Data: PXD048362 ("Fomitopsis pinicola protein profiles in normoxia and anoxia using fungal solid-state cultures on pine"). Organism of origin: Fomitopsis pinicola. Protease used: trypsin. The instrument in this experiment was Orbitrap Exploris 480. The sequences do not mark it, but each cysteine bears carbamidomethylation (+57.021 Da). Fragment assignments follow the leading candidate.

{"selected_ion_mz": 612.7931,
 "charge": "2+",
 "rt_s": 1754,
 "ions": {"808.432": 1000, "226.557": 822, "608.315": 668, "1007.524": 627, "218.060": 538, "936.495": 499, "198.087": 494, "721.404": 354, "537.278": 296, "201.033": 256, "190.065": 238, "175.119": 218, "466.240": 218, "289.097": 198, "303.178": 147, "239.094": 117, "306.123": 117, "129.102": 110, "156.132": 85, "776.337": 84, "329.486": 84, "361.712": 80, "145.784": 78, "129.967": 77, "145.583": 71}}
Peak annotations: {"175.119": "y1", "303.178": "y3", "466.240": "y4", "537.278": "y5", "608.315": "y6", "721.404": "y7", "808.432": "y8", "936.495": "y9", "1007.524": "y10", "218.060": "b2", "289.097": "b3", "190.065": "a2"}
Match: GCAQSLAAYGAR 99%
PTMs: only the fixed ones; Mass error: -0.0 ppm; Backbone bonds with an ion: 9 of 11; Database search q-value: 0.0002; Precursor neutral mass: 1223.572 Da; Residues the ladder does not order: G1-C2, G10-A11